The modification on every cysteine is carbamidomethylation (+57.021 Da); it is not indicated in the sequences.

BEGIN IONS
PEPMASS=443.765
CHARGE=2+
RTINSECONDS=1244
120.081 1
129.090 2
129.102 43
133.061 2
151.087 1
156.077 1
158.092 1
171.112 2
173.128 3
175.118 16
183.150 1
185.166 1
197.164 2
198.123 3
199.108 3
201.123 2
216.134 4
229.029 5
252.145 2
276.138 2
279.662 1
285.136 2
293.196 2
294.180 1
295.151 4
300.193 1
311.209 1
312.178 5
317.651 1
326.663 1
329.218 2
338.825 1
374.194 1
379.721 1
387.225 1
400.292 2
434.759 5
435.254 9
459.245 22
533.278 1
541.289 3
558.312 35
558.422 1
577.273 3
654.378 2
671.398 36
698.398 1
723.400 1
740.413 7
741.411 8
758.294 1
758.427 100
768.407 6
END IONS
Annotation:
175.118	y1
312.178	y2
459.245	y3
558.312	y4
279.662	y4^2
671.398	y5
758.427	y6
379.721	y6^2
216.134	b2
329.218	b3
158.092	y1-17
295.151	y2-17
541.289	y4-17
654.378	y5-17
740.413	y6-18
741.411	y6-17
198.123	b2-18
199.108	b2-17
311.209	b3-18
434.759	prec-18^2
435.254	prec-17^2
173.128	internal SI-28
201.123	internal SI
285.136	internal FH
300.193	internal SIV
120.081	imm F
Peptide call: KSIVFHR
Match confidence: confident
Could also be: none
Modifications: none; Calculated mass: 885.5185 Da; Bond coverage: 6 of 6; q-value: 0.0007; Organism: Homo sapiens; Measured neutral mass: 885.515 Da; Residues the ladder does not order: none

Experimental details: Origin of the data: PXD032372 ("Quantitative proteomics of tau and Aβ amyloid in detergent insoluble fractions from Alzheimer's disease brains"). Species of origin: Homo sapiens. Sample conditions: material: frontal cortex; clinical group: Alzheimer's disease. Digestion was done with Lys-N. Spectra from Orbitrap Eclipse, fragmentation method HCD.